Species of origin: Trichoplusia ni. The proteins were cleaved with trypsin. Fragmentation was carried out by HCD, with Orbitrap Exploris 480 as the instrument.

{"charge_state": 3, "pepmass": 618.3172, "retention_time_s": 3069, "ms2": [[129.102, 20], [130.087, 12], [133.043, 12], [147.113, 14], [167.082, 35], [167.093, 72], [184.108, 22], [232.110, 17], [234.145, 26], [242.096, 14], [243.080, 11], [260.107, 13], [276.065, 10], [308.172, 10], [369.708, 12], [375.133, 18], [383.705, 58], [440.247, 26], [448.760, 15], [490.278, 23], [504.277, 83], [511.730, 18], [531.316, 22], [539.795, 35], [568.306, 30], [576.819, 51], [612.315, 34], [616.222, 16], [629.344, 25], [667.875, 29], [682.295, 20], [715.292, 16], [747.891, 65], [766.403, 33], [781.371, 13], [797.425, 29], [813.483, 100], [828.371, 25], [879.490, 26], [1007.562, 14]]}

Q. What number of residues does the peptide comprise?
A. Peptide length = 16 residues.

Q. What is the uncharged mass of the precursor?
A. 1851.930 Da, i.e. (m/z − 1.00728) × 3.

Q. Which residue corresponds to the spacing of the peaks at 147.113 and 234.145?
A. The gap is 87.032, which matches serine (S), residue mass 87.032.

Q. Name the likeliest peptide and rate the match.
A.
#1 QMVC(+57.02)DVLH(+57.02)PGKPTVSK (90%)

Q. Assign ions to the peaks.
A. 129.10 [y1-H2O], 130.09 [y1-NH3], 133.04 [imm. C(cam)], 147.11 [y1], 232.11 [a2], 234.15 [y2], 242.10 [b2-H2O], 243.08 [b2-NH3], 260.11 [b2], 276.07 [internal C(+57.02)D], 308.17 [internal LH(+57.02)], 375.13 [internal VC(+57.02)D], 511.73 [b8-H2O++], 531.32 [y5], 612.32 [parent-H2O+++], 616.22 [b5-H2O], 667.88 [y12++], 715.29 [b6-H2O], 747.89 [y13++], 797.43 [y14++], 813.48 [y8], 828.37 [b7-H2O], 1007.56 [y9]

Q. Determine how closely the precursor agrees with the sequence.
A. The error is -2.0 ppm relative to the theoretical m/z of 618.3185.

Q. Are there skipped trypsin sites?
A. None.

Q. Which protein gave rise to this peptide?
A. 40S ribosomal protein S24 (LOC113494829, A0A7E5VLP1), residues 23 to 38.

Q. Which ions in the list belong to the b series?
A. b2.